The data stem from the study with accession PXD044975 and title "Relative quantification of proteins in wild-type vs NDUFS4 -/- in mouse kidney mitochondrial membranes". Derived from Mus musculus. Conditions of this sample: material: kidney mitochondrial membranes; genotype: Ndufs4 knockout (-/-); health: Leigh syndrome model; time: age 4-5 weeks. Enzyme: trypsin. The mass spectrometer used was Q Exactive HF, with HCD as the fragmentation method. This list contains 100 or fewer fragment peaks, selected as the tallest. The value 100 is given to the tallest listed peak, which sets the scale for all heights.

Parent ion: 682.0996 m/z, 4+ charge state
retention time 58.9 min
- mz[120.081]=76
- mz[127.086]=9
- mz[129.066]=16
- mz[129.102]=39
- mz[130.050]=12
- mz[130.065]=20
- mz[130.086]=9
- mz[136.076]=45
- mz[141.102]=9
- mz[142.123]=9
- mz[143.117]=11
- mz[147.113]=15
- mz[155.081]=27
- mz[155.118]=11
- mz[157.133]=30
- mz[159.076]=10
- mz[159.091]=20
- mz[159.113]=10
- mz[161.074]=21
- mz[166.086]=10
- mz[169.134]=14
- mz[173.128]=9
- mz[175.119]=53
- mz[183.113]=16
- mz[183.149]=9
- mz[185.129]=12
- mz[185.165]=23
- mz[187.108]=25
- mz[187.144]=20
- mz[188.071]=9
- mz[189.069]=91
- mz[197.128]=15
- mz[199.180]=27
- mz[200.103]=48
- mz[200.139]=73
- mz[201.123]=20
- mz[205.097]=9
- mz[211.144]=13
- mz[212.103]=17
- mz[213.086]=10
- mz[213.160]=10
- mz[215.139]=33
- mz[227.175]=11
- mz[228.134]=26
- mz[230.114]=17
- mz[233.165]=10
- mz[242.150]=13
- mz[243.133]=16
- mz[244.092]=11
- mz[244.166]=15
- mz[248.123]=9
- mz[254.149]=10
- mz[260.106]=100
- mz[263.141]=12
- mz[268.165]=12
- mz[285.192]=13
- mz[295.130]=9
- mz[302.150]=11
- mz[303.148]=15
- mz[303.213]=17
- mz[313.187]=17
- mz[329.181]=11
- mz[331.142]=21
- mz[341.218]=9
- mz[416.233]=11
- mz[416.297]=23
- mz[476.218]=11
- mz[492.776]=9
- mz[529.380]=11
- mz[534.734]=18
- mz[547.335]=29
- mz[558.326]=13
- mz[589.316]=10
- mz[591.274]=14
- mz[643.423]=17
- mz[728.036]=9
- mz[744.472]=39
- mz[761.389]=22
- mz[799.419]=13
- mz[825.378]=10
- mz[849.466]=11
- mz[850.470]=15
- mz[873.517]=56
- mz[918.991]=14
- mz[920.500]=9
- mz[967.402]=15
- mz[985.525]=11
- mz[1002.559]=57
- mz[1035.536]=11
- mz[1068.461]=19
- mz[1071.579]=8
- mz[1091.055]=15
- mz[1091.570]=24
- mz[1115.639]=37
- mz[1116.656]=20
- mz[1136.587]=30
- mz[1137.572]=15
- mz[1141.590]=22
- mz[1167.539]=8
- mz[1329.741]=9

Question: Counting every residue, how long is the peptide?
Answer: Its length is 25 residues.

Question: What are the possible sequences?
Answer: MGAALTGAESHELQDVLEETNILKR (high, 99%)

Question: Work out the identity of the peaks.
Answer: 175.119 is y1+, 303.213 is y2+, 416.297 is y3+, 529.380 is y4+, 643.423 is y5+, 744.472 is y6+, 873.517 is y7+, 1002.559 is y8+, 1115.639 is y9+, 558.326 is y9++, 1329.741 is y11+, 850.470 is y14++, 918.991 is y15++, 1091.055 is y19++, 1141.590 is y20++, 761.389 is y20+++, 189.069 is b2+, 260.106 is b3+, 331.142 is b4+, 200.139 is y3-NH3++, 985.525 is y8-NH3+, 492.776 is y8-H2O++, 161.074 is a2+, 303.148 is a4+, 200.103 is int. GAA, 212.103 is int. TGA-H2O, 230.114 is int. TGA, 313.187 is int. GAAL, 329.181 is int. TNI, 341.218 is int. NIL

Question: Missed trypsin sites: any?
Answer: 1 missed, following K24.

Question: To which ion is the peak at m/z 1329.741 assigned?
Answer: The ion y11+ accounts for m/z 1329.741: the last 11 residues (DVLEETNILKR), charge 1+.